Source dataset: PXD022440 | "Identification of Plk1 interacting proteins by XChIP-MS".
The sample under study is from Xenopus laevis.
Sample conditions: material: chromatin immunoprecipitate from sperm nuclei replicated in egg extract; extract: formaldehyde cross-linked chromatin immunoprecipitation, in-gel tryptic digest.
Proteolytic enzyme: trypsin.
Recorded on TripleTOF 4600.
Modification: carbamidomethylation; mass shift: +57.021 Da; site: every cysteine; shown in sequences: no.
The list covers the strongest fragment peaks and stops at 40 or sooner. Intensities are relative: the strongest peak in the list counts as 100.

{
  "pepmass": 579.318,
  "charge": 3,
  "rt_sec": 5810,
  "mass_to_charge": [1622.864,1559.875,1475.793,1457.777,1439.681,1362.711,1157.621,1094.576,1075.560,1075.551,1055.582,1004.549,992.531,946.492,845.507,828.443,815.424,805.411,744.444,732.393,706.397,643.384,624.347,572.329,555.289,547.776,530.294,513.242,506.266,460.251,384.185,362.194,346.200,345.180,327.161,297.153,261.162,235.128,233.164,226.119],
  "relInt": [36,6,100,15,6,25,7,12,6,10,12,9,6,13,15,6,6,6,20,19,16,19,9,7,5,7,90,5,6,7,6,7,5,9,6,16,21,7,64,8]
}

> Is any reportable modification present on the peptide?
Yes. Modification list: oxidation on M8.

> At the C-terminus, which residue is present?
Lysine, K.

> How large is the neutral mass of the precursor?
The neutral mass is 1734.932 Da, from (m/z − 1.00728) × 3.

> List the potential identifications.
LFLDKDLM[Oxidation]TLPAQSK (confidence 99%)

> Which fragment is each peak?
530.294 -> y5, 643.384 -> y6, 744.444 -> y7, 1004.549 -> y9, 624.347 -> y11²⁺, 1362.711 -> y12, 1475.793 -> y13, 1622.864 -> y14, 261.162 -> b2, 732.393 -> b6, 992.531 -> b8, 345.180 -> y3-NH3, 1055.582 -> y10-CH4SO, 1457.777 -> y13-H2O, 828.443 -> b7-NH3, 1075.551 -> b9-H2O, 233.164 -> a2

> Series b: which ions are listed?
b2, b6 and b8.

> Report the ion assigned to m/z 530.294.
That's y5 at m/z 530.294, in other words the last 5 residues (PAQSK), charge 1+.